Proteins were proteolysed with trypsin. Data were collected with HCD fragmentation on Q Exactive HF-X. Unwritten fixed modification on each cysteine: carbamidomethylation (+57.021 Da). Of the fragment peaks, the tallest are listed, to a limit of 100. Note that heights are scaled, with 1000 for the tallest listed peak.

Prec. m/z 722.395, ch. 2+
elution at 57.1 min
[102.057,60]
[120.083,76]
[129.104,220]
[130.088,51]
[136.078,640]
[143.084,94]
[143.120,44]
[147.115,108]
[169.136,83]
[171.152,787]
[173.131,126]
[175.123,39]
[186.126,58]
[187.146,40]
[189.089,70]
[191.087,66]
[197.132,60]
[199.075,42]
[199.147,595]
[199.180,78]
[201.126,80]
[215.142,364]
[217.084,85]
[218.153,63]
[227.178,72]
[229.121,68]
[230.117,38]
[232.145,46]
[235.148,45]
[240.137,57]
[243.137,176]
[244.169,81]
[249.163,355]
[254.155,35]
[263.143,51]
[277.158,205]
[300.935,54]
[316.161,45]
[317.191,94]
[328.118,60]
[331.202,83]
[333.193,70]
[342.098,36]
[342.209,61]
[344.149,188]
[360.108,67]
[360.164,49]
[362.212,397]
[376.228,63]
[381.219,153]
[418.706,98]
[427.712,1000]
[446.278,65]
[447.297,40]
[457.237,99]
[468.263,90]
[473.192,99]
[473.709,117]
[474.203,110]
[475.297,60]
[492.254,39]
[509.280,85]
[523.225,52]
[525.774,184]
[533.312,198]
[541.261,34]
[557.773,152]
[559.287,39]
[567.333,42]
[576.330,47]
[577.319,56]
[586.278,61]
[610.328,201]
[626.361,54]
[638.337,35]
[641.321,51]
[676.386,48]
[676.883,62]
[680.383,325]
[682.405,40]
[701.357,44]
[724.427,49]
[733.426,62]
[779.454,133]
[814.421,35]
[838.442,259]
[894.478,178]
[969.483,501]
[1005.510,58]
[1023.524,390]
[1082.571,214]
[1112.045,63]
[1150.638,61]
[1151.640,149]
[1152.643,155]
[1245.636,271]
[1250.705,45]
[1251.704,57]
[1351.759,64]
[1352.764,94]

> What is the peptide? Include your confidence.
VVYLMDITQYAK
Assignment confidence: 99%

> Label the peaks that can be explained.
147.115 (y1) | 218.153 (y2) | 381.219 (y3) | 509.280 (y4) | 610.328 (y5) | 838.442 (y7) | 969.483 (y8) | 1082.571 (y9) | 1245.636 (y10) | 199.147 (b2) | 362.212 (b3) | 475.297 (b4) | 129.104 (y1-H2O) | 130.088 (y1-NH3) | 201.126 (y2-NH3) | 492.254 (y4-NH3) | 171.152 (a2) | 360.164 (int(LMD)) | 376.228 (int(VYL)) | 523.225 (int(YLMD)) | 136.078 (immonium Y)

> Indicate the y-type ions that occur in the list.
y1, y2, y3, y4, y5, y7, y8, y9 and y10.

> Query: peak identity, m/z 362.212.
m/z 362.212 is labelled b3, which refers to the first 3 residues (VVY), charge 1+.

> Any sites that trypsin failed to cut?
Zero missed sites.

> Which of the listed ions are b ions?
b2, b3 and b4.